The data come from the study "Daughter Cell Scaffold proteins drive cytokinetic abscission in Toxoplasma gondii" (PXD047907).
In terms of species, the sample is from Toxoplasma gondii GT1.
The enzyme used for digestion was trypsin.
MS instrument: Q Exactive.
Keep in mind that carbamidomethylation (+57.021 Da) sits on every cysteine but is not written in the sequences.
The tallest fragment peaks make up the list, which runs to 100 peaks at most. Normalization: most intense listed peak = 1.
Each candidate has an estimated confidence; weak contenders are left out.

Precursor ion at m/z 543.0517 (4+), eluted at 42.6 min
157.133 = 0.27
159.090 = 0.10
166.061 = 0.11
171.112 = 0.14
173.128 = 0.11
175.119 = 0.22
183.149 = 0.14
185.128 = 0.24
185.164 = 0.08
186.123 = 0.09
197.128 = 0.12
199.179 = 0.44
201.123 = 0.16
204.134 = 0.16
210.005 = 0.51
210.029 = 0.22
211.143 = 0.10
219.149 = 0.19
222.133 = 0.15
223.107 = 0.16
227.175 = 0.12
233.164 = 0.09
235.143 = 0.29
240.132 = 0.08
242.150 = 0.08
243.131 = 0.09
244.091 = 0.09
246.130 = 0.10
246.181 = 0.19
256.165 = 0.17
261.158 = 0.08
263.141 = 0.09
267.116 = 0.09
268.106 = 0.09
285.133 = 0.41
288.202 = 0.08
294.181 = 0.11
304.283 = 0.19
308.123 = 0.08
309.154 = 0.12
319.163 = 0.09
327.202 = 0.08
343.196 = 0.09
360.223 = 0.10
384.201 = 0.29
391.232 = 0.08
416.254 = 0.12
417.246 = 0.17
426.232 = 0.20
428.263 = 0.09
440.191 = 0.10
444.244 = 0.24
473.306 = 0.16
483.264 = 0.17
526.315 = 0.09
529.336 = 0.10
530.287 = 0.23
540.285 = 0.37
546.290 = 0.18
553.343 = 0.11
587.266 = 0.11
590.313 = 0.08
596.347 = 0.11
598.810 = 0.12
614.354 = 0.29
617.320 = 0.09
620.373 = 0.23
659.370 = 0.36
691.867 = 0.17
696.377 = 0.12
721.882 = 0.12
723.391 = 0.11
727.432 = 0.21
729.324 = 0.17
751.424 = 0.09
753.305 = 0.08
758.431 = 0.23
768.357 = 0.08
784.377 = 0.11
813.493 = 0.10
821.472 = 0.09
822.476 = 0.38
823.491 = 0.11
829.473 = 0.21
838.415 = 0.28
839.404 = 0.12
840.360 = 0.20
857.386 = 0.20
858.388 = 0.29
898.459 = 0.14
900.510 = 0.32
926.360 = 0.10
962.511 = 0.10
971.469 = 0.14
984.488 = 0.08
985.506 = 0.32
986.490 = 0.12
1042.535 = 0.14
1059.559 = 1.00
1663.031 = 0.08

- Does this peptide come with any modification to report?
  No, none to report.

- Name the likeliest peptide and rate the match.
  KVDTIGLVFHPPNMFINVK (99%)

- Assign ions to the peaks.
  246.181 y_2; 360.223 y_3; 473.306 y_4; 620.373 y_5; 962.511 y_8; 1059.559 y_9; 530.287 y_9²⁺; 598.810 y_10²⁺; 721.882 y_12²⁺; 343.196 b_3; 444.244 b_4; 614.354 b_6; 727.432 b_7; 1042.535 y_9-NH3; 211.143 b_2-NH3; 426.232 b_4-H2O; 309.154 internal-PPN; 327.202 internal-INV; 384.201 internal-VFH; 417.246 internal-GLVF; 440.191 internal-PPNM; 587.266 internal-PPNMF

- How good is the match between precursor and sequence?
  Calc. m/z 543.0527, error -1.8 ppm.

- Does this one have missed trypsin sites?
  1 found, after K1.

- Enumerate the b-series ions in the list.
  b3, b4, b6 and b7.

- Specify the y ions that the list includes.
  y2, y3, y4, y5, y8, y9, y10 and y12.